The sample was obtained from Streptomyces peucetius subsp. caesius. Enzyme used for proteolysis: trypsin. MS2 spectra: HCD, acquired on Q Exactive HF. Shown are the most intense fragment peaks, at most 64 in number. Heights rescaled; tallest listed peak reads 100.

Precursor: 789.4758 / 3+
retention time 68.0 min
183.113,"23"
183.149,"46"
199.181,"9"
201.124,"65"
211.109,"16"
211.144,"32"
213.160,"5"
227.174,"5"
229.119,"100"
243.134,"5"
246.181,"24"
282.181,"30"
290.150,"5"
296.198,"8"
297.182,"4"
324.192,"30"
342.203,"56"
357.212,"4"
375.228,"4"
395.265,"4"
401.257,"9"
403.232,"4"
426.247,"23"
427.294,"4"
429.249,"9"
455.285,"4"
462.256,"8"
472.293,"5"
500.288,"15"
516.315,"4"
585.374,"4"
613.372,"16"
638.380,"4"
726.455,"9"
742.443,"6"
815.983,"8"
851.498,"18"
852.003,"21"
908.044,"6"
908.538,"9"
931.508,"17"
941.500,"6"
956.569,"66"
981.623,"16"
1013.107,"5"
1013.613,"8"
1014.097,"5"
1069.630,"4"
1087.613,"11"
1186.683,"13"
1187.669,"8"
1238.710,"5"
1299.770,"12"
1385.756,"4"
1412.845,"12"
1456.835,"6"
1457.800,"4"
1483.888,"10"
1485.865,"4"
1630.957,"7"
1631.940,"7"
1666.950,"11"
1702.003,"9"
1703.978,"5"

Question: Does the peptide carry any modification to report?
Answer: None to report.

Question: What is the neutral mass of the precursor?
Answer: The value is 2365.406 Da, the product of (m/z − 1.00728) and 3.

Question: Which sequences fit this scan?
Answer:
1) EVLLPIAFALLVRPGTTLSEVK: 0.99

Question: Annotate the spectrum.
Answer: b2+ 229.119, y18++ 956.569, a2+ 201.124, b3+ 342.203, LP-CO internal 183.149, LP internal 211.144, b3-H2O+ 324.192, PIA internal 282.181, y2+ 246.181, y16++ isotope 852.003, y16++ 851.498, y9+ 931.508, PIAFAL internal 613.372, b2-H2O+ 211.109, PIAFA internal 500.288, y11+ 1186.683, y12+ 1299.770, y13+ 1412.845, y10+ 1087.613, y14+ 1483.888, LL-CO internal 199.181, PIAF internal 429.249, y16+ 1702.003, y17++ isotope 908.538, y4+ 462.256, y15++ 815.983, y19++ isotope 1013.613, y15+ 1630.957, y17++ 908.044, y14++ 742.443, AFA internal 290.150, y19++ 1013.107, VL internal 213.160, LL internal 227.174, LPIA internal 395.265, a4+ 427.294, y3+ 375.228, b4+ 455.285, y3-H2O+ 357.212, IAFA internal 403.232

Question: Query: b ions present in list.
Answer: b2, b3 and b4.

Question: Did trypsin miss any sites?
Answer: The peptide contains none.